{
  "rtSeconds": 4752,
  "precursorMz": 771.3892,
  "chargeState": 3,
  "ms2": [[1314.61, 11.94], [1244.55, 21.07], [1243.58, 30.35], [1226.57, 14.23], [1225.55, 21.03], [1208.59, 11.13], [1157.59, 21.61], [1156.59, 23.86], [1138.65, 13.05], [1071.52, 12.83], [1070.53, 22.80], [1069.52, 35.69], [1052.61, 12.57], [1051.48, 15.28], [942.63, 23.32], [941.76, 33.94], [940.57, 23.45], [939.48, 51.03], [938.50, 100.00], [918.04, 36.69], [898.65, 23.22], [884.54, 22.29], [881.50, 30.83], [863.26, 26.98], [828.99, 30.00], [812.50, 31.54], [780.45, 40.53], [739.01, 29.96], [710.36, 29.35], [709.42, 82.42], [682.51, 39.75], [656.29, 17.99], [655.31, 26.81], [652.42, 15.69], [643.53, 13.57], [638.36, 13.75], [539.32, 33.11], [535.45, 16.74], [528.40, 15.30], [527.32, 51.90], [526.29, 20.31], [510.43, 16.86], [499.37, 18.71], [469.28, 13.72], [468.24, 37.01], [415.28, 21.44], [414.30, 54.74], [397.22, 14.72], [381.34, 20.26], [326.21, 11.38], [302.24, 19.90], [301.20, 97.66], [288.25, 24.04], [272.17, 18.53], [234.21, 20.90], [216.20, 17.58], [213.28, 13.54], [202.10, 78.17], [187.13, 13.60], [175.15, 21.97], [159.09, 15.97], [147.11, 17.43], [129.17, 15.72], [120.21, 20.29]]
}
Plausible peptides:
1. SNVLLQGASQASSMGTAGLASFSK	almost certain
Elemental formula: C97H162N28O35S
Theoretical neutral mass: 2311.1478 Da
Precursor mass error: -0.9 ppm
Share of listed intensity explained: 66%
Bond coverage: 18 of 23
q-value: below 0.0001
Protein: Centriolar coiled-coil protein of 110 kDa (Ccp110, Q7TSH4)
Position in protein: 298-321
Neutral mass: 2311.146 Da
Residues whose order the peaks leave open: S1-N2, G7-Q10
Ions assigned:
y1	147.11
y2	234.21
y3	381.34
y4	468.24
y5	539.32
y6	652.42
y7	709.42
y8	780.45
y9	881.50
y10	938.50
y11	1069.52
y13	1243.58
y14	1314.61
b2	202.10
b3	301.20
b4	414.30
b5	527.32
b6	655.31
y1-H2O	129.17
y2-H2O	216.20
y19-H2O^2	884.54
b4-NH3	397.22
b6-NH3	638.36
a5	499.37
y11^2 or b11^2	535.45
b11-H2O or y11-H2O	1051.48
y12 or b12	1156.59
y13-H2O or b13-H2O	1225.55
F immonium	120.21
b4 13C	415.28
y4 13C	469.28
b5 13C	528.40
y7 13C	710.36
y10 13C	939.48
y11 13C	1070.53
y13 13C	1244.55

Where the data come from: Sample: Mus musculus. The sample: strain: Swiss; material: brain synaptic membrane fraction; time: postnatal day 15. For digestion, trypsin was used. Precursors were fragmented using HCD; instrument: Orbitrap Fusion. MS2 resolution: low (0.5 m/z tolerance).